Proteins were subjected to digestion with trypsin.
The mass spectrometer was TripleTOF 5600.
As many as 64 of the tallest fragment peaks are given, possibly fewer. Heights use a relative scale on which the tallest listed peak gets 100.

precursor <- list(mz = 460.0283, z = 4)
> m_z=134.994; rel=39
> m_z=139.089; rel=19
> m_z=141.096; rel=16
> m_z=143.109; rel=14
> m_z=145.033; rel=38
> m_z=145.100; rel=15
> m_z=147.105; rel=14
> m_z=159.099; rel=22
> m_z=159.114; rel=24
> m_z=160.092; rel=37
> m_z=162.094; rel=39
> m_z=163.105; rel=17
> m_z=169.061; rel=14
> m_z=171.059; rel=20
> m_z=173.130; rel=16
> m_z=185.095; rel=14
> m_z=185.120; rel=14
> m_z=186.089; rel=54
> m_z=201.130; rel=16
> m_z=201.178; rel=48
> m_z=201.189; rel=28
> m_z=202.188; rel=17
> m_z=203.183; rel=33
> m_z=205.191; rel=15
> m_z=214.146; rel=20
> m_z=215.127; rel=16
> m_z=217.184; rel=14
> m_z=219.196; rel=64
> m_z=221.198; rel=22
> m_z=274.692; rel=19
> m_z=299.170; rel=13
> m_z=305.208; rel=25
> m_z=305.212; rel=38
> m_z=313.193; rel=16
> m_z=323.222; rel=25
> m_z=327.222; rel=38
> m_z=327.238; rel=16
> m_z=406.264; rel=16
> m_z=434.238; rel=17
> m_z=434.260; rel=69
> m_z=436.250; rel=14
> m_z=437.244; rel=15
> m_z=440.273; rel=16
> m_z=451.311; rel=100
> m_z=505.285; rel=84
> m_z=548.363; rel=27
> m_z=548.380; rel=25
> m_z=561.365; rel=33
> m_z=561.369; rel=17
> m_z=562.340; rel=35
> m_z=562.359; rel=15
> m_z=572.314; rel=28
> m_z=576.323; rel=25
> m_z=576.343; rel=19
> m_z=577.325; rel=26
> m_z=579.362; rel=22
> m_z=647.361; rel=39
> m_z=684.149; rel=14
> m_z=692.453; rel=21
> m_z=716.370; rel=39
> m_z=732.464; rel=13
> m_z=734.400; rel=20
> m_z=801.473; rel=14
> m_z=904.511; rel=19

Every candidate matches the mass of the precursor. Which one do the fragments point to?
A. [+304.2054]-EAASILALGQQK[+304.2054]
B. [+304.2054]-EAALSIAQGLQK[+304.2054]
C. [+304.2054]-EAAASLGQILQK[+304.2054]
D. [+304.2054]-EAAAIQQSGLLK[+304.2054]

Candidate C. b and y ions matched: 4 for A, 5 for B, 8 for C and 5 for D.

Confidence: confident
What each peak is:
ion	m/z
y1 +K[+304.2054]	451.311
y2 +Q	579.362
y3 +L	692.453
b1 +[+304.2054]-E	434.260
b2 +A	505.285
b3 +A	576.323
b4 +A	647.361
b5 +S	734.400
b7 +LG	904.511
y2-17	562.359
b5-18	716.370
a1	406.264
internal LGQ	299.170
intact tag	305.208